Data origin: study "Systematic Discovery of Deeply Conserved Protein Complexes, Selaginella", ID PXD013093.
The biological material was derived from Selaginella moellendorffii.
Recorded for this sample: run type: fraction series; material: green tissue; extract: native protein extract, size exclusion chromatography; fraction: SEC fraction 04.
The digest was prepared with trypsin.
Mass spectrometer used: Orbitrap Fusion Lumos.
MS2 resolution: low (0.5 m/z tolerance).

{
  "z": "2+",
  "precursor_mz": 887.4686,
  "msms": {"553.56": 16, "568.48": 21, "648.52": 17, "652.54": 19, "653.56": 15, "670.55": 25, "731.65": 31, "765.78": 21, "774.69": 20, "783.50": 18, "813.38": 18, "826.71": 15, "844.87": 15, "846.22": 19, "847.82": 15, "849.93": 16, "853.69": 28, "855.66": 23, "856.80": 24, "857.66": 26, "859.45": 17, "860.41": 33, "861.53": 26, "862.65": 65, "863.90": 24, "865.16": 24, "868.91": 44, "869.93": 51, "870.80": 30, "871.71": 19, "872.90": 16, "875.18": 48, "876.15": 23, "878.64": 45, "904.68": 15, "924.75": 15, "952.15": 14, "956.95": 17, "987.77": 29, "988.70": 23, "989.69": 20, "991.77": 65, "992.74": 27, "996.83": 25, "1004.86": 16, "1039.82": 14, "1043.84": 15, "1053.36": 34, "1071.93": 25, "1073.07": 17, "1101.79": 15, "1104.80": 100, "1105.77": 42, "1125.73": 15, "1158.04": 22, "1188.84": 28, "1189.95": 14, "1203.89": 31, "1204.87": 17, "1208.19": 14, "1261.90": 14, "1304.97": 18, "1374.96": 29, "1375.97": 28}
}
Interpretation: LLDQTVLEMNEDLIK
Certainty: very strong, 99%
Mods: none
Molecular formula: C77H132N18O27S
Monoisotopic mass: 1772.9230 Da
Error: -0.2 ppm
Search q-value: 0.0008
Peak labels:
553.56	b5-H2O
652.54	b6-H2O
670.55	b6
731.65	y6
774.69	y13(2+)
862.65	y7
878.64	prec-H2O(2+)
991.77	y8
992.74	y8 13C
1043.84	b9
1104.80	y9
1105.77	y9 13C
1203.89	y10
1204.87	y10 13C
1304.97	y11